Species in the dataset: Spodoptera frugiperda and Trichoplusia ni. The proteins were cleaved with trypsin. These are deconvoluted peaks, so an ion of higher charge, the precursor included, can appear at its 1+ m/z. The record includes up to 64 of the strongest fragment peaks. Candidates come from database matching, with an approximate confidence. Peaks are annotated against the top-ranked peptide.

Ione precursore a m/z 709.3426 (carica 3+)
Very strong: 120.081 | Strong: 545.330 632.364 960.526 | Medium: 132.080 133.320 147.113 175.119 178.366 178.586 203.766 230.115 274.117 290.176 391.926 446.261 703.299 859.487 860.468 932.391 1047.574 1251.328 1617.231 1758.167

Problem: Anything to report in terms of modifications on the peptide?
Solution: No, there is none to report.

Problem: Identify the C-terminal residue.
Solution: Lysine [K].

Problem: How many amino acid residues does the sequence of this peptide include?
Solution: 19 residues.

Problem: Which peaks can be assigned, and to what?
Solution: [(120.08, "imm(F)"), (147.11, "y1"), (230.12, "b2"), (446.26, "y4"), (545.33, "y5"), (632.36, "y6"), (859.49, "y8"), (932.39, "b8"), (960.53, "y9"), (1047.57, "y10")]

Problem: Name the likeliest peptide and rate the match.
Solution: TQEDSIEEFSTNLSVGLEK
Probability: 99%
Competing matches: nothing close